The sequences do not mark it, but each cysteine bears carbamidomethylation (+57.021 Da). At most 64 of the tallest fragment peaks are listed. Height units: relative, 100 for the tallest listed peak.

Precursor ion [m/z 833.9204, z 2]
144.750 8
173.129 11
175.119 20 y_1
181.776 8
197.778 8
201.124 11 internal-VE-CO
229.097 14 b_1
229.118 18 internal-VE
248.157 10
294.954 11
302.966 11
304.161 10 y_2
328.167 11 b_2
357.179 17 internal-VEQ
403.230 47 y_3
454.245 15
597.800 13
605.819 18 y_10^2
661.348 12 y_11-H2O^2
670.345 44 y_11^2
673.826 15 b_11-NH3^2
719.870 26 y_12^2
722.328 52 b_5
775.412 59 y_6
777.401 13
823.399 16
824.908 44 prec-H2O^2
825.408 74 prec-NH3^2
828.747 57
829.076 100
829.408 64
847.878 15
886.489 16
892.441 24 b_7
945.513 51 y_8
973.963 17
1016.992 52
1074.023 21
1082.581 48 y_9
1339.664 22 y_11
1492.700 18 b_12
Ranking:
  (ac)-WVEQHLGPQFVER: high, 99%
PTMs: acetylation on the N-terminus
Calculated mass: 1665.8263 Da
Precursor error: -0.1 ppm
Matched intensity: 58%
Bonds covered: 9 of 12
Species: Homo sapiens
Stretches of unproven order: L6-G7, P8-F10

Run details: organism=Homo sapiens. Enzymatic digestion was performed using trypsin. Spectra were acquired by HCD fragmentation.